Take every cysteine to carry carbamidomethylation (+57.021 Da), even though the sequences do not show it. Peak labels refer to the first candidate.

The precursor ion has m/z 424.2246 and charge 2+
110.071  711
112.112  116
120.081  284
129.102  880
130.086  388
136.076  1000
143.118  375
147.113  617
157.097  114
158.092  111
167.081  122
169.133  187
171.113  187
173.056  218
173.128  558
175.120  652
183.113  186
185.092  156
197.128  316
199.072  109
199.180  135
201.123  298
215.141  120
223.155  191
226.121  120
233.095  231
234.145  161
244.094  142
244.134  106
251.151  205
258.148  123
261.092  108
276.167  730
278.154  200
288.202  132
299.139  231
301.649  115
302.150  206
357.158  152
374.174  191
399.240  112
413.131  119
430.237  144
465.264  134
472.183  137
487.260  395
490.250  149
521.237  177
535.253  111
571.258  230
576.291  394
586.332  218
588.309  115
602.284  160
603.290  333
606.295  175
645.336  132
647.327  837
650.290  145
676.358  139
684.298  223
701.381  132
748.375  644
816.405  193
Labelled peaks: y(1) +R (175.120), y(2) +L (288.202), y(4) +CQ (576.291), y(5) +A (647.327), y(6) +T (748.375), b(2) +VT (201.123), y(1)-NH3 (158.092), b(2)-H2O (183.113), a(2) (173.128)
Proposed peptide: VTACQLR (high, 98%)
Modified residues: only the fixed ones; Elemental formula: C34H62N12O11S; Precursor mass error: -4.2 ppm; Matched intensity: 23%; Backbone bonds with an ion: 5 of 6; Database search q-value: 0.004; Observed mass: 846.435 Da

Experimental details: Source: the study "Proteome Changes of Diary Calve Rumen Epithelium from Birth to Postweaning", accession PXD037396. Species of origin: Bos taurus. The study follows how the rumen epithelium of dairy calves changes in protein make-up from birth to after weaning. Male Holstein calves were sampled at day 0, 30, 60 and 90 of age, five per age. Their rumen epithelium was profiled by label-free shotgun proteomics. Conditions of this sample: strain: Holstein; material: rumen epithelium. Digestion enzyme: trypsin. Instrument: Q Exactive HF, HCD.